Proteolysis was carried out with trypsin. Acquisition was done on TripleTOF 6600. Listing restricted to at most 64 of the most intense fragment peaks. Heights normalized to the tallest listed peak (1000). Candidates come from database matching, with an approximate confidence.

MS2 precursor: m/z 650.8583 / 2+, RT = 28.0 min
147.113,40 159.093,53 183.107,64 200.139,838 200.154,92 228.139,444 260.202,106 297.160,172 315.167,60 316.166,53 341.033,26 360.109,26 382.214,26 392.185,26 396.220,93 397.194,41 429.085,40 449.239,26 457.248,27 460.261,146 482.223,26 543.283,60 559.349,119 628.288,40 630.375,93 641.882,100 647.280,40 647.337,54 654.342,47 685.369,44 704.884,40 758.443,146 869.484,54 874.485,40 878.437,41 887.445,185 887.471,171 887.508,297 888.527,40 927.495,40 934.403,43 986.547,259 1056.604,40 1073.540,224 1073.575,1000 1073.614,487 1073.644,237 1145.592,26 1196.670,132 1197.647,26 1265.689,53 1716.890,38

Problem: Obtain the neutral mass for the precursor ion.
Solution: 1299.702 Da, which is the difference m/z − 1.00728 multiplied by 2.

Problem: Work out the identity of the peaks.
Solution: 147.113 = y(1) +K, 260.202 = y(2) +I, 559.349 = y(5) +VAE, 630.375 = y(6) +A, 758.443 = y(7) +Q, 887.471 = y(8) +E, 986.547 = y(9) +V, 1073.575 = y(10) +S, 315.167 = b(3) +NIS, 543.283 = b(5) +VE, 869.484 = y(8)-H2O, 297.160 = b(3)-H2O, 396.220 = b(4)-H2O, 200.139 = a(2)

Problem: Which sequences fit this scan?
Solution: NISVEQAVAEIK (99%)

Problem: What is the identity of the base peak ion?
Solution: Peak m/z 1073.575 -> y(10): the last 10 residues (SVEQAVAEIK), charge 1+.

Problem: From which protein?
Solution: p25-alpha (X801_10854, A0A1S8WGG2), residues 101 to 112.

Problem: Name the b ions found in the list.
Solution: b3 and b5.